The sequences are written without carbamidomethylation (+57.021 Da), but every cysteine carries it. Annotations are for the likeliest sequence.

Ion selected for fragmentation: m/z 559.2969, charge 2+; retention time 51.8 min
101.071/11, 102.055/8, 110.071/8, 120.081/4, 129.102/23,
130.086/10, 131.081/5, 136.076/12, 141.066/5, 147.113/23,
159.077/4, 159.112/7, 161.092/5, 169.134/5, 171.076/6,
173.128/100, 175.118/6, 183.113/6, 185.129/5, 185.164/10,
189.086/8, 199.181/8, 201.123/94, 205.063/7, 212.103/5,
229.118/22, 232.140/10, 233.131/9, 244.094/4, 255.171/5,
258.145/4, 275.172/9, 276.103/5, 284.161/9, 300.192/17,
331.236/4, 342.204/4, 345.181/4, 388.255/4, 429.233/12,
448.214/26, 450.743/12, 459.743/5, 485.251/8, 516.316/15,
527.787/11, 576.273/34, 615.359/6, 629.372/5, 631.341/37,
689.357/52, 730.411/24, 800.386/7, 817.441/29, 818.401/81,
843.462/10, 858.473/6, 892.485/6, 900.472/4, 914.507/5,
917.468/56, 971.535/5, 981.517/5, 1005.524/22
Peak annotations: y1 +R at 175.12, y2 +G at 232.14, y4 +SE at 448.21, y5 +Q at 576.27, y6 +L at 689.36, y6++ at 345.18, y7 +E at 818.40, y8 +V at 917.47, b2 +SL at 201.12, b3 +V at 300.19, b4 +E at 429.23, y7-H2O at 800.39, b2-H2O at 183.11, a2 at 173.13, internal VE at 229.12, internal LVE at 342.20, immonium Q at 101.07, immonium E at 102.06
Best hit: SLVELQSEGR 99%
Modified residues: none
Molecular formula: C46H80N14O18
Mass error: +1.6 ppm
Backbone bonds with an ion: 7 of 9
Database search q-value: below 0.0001
Order not shown by the fragments: S1-L2, S7-E8
Further peaks fit a co-eluting peptide: LSTSVDGALGAK (2+, m/z 559.81): y1 at 147.11, y3 at 275.17, y4 at 388.26, y6 at 516.32, y7 at 631.34, y8 at 730.41, y9 at 817.44, y11 at 1005.52

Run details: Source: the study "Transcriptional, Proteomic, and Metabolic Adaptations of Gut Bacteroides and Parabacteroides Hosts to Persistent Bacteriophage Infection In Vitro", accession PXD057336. Digestion protease: trypsin. Spectra were recorded on Orbitrap Exploris 480 using HCD fragmentation.